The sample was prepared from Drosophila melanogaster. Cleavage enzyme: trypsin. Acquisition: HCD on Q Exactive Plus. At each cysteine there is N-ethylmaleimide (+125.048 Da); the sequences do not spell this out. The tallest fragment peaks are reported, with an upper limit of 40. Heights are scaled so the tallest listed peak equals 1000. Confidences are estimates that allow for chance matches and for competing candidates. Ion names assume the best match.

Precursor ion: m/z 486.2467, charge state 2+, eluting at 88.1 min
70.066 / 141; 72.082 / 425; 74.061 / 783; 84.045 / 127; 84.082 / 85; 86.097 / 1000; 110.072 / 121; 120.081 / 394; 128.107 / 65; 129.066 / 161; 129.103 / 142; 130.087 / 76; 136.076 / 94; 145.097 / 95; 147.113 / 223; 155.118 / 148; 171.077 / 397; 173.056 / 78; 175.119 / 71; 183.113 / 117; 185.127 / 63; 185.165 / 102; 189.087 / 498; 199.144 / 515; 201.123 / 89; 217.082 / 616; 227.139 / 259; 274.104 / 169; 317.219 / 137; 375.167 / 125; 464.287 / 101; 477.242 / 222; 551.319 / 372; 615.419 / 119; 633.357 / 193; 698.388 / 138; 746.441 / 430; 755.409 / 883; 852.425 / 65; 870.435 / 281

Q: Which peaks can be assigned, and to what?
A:
ion	m/z
y1 +K	147.113
y3 +GL	317.219
y4 +F	464.287
y5 +S	551.319
y6 +F	698.388
y7 +G	755.409
y8 +N(+0.98)	870.435
b2 +TN(+0.98)	217.082
b3 +G	274.104
y1-H2O	129.103
y1-NH3	130.087
y8-H2O	852.425
a1	74.061
a2	189.087
parent-H2O 2+	477.242
internal N(+0.98)G	173.056
imm(K-NH3)	84.082
imm(L/I)	86.097
imm(F)	120.081

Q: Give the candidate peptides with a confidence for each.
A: TN(+0.98)GFSFGLK 0.99

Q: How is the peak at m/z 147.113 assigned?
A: Assignment for m/z 147.113: y1, i.e. the last residue (K), charge 1+.

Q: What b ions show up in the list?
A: b2 and b3.

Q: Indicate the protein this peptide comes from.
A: Nuclear pore complex protein Nup50 (Nup50, Q7K0D8), residues 375 to 383.